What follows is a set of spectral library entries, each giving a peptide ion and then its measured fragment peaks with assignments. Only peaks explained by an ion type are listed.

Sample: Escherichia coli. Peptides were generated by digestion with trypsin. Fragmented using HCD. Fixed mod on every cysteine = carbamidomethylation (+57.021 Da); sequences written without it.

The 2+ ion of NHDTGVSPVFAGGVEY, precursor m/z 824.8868
```
(182.081,19) "y1"
(186.088,12) "AGG internal"
(201.123,9) "VE-CO internal"
(214.119,13) "GGV internal"
(229.118,21) "VE internal"
(252.109,21) "b2"
(285.156,11) "AGGV internal"
(293.113,100) "y2-H2O"
(311.125,16) "y2"
(333.154,12) "FAGG internal"
(343.162,16) "GGVE internal"
(367.136,12) "b3"
(404.684,12) "b8^2"
(454.220,15) "b9^2"
(468.179,10) "b4"
(525.207,18) "b5"
(527.751,28) "b10^2"
(563.271,24) "b11^2"
(591.781,16) "b12^2"
(595.277,11) "y6"
(620.293,20) "b13^2"
(624.275,68) "b6"
(693.295,44) "b7-H2O"
(711.306,63) "b7"
(879.435,12) "a9"
(890.399,9) "b9-NH3"
(907.427,92) "b9"
(1037.464,14) "b10-NH3"
(1054.496,36) "b10"
(1125.537,35) "b11"
(1182.552,12) "b12"
(1239.577,57) "b13"
(1310.654,9) "a14"
(1338.645,22) "b14"
```
How sure: 99%

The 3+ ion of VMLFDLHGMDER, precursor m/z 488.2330
```
(175.119,24) "y1"
(203.121,100) "a2"
(217.137,24) "ML-CO internal"
(231.116,25) "b2"
(233.165,21) "LF-CO internal"
(245.132,9) "ML internal"
(251.151,8) "LH internal"
(261.159,10) "LF internal"
(263.103,5) "FD internal"
(286.154,4) "y2-H2O"
(304.161,95) "y2"
(372.658,35) "y6^2"
(376.187,30) "LFD internal"
(429.199,15) "y7^2"
(441.158,8) "HGMD internal"
(513.244,6) "FDLH internal"
(560.247,37) "y9^2"
(607.249,92) "y5"
(616.792,30) "y10^2"
(617.294,31) "y10^2+i"
(682.310,14) "y11^2"
(744.312,66) "y6"
(857.391,22) "y7"
(972.425,35) "y8"
(1119.492,15) "y9"
```
How sure: 99%

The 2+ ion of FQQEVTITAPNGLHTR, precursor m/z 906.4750
```
(175.119,30) "y1"
(276.135,24) "b2"
(404.194,18) "b3"
(533.236,25) "b4"
(794.430,72) "y7"
(865.471,38) "y8"
(966.515,82) "y9"
(1079.600,37) "y10"
(1180.644,100) "y11"
(1279.719,37) "y12"
(1408.766,26) "y13"
(1536.813,16) "y14"
```
How sure: 99%

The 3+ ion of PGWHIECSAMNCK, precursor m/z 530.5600
```
(155.082,12) "b2"
(159.092,30) "imm. W"
(239.613,21) "b4^2"
(251.151,14) "HI internal"
(296.155,26) "b5^2"
(307.144,46) "y2"
(324.146,13) "WH internal"
(341.161,12) "b3"
(360.676,50) "b6^2"
(381.166,30) "GWH internal"
(404.160,16) "y3-NH3"
(421.186,46) "y3"
(440.690,20) "b7^2"
(450.226,40) "a4"
(475.203,11) "b8-H2O^2"
(478.220,100) "b4"
(484.211,12) "b8^2"
(519.729,12) "b9^2"
(552.226,54) "y4"
(573.297,45) "b5-H2O"
(591.306,24) "b5"
(623.268,58) "y5"
(625.258,34) "y10^2"
(710.297,53) "y6"
(720.347,22) "b6"
(746.809,19) "y12^2"
(870.326,50) "y7"
(999.367,40) "y8"
(1038.447,15) "b9"
(1112.449,24) "y9"
```
How sure: 99%